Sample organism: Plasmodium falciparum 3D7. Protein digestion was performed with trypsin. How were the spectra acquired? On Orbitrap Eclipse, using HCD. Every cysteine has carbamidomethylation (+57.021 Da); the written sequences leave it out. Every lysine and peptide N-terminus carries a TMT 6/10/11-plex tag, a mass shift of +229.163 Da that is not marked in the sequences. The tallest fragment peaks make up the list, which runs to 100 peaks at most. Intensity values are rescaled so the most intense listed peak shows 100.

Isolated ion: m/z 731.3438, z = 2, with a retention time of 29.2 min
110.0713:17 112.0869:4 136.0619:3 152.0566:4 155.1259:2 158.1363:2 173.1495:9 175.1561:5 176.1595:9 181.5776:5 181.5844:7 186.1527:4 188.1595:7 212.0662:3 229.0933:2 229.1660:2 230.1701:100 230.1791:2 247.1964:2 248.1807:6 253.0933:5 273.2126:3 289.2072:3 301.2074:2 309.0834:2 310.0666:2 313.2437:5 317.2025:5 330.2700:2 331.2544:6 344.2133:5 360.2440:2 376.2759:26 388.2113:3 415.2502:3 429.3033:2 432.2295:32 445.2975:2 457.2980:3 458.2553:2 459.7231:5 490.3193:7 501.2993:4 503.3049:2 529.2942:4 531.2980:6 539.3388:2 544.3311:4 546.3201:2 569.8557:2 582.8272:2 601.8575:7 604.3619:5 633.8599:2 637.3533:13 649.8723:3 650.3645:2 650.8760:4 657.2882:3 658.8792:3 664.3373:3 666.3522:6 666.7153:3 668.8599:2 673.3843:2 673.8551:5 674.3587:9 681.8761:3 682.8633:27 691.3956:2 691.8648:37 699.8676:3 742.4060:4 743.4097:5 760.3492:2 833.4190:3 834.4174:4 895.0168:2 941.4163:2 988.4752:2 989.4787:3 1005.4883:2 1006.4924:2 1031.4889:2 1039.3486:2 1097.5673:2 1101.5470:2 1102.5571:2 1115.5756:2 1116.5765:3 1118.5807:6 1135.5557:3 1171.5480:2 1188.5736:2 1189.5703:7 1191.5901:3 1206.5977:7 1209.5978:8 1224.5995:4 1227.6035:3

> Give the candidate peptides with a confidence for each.
SDVCS(ph)NNK, probability 99%

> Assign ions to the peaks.
intact tag	230.1701
a1+	289.2072
b1+	317.2025
y1+	376.2759
b2+	432.2295
y2+	490.3193
a3+	503.3049
b3+	531.2980
y3+	604.3619
y4-H3PO4+	673.3843
b5-H3PO4+	760.3492
y5-H3PO4+	833.4190

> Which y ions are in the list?
y1, y2 and y3.

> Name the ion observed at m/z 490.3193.
m/z 490.3193 is y2+: the last 2 residues (NK), charge 1+.

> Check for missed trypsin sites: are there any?
Missed sites: 0.

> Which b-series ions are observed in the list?
b1, b2 and b3.